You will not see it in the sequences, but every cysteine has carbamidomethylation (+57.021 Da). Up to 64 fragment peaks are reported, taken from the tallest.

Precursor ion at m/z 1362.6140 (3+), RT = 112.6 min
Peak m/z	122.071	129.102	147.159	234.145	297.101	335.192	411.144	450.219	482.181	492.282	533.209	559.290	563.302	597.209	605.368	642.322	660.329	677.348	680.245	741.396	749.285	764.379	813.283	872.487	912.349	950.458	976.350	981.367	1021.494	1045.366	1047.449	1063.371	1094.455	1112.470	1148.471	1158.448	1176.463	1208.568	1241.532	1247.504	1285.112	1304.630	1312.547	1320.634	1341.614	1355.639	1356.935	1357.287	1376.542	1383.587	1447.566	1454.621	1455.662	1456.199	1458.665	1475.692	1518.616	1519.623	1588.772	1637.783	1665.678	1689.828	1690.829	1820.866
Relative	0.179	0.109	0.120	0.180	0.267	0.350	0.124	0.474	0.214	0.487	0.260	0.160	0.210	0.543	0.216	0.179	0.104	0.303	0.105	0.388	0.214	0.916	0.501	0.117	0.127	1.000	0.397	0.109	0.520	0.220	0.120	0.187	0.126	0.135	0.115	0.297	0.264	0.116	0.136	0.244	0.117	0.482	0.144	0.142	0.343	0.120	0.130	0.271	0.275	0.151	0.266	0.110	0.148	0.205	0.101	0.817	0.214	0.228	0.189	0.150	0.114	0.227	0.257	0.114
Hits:
1. [+27.9949]-HMNADTDYSIAEAAFNKGETAMTINGPWAWSNIDTSK	tentative, 50%
Measured neutral mass: 4084.820 Da
Matched peaks:
y1-H2O 129.102
y2 234.145
b2 297.101
y3 335.192
b3 411.144
y4 450.219
b4 482.181
y5 563.302
b5 597.209
y6 677.348
b6-H2O 680.245
y7 764.379
b7 813.283
y8 950.458
b8 976.350
y9 1021.494
b9-H2O 1045.366
b19++ 1047.449
b9 1063.371
a10 1148.471
b10-H2O 1158.448
b10 1176.463
b11 1247.504
y11 1304.630
y25++ 1355.639
parent-NH3+++ 1356.935
b12 1376.542
b13 1447.566
y13-NH3 1458.665
y13 1475.692
b14 1518.616
b14 M+1 1519.623
y14 1588.772
b15 1665.678
y15 1689.828
y15 M+1 1690.829
y16 1820.866

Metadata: Derived from Homo sapiens. Recorded for this sample: material: recombinant DNMT3A1 (1-427) in complex with H3Kc36me2 nucleosomes; treatment: EDC/sulfo-NHS cross-linking; extract: gel bands above DNMT3A1 1-427, tryptic digest. Digestion protease: trypsin. Spectra were acquired on Orbitrap Fusion Lumos.